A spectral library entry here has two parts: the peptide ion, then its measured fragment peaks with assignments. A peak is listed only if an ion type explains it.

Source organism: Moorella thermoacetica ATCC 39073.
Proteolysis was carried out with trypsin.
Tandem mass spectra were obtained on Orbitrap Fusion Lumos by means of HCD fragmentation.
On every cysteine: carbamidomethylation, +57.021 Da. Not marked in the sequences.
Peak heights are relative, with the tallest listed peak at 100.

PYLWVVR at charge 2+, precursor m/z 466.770
835.4839 [77] "y6"
672.4207 [100] "y5"
559.3361 [57] "y4"
373.2562 [12] "y3"
261.1238 [33] "b2"
233.1287 [67] "a2"
175.1193 [47] "y1"
136.0760 [12] "imm. Y"
Probability: 99%

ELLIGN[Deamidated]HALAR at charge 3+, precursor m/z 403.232
739.3840 [64] "y7"
682.3651 [13] "y6"
567.3398 [43] "y5"
430.2778 [91] "y4"
426.7380 [44] "y8++"
370.1957 [100] "y7++"
359.2392 [32] "y3"
341.6856 [20] "y6++"
322.1866 [33] "int. HAL"
310.1149 [21] "int. GN[Deamidated]H"
284.1714 [66] "y5++"
243.1352 [12] "b2"
215.1387 [69] "a2"
175.1191 [59] "y1"
158.0928 [11] "y1-NH3"
110.0715 [41] "imm. H"
Probability: 99%

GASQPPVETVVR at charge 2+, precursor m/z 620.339
1007.5577 [5] "y9-NH3"
896.5208 [100] "y8"
879.4935 [5] "y8-NH3"
799.4675 [30] "y7"
702.4180 [6] "y6"
474.3046 [7] "y4"
448.7644 [45] "y8++"
400.2353 [11] "y7++"
326.1467 [5] "b4-H2O"
216.0980 [17] "b3"
201.1235 [3] "int. TV"
198.0870 [9] "b3-H2O"
175.1198 [15] "y1"
173.1290 [6] "int. TV-CO"
129.0662 [9] "b2"
Probability: 99%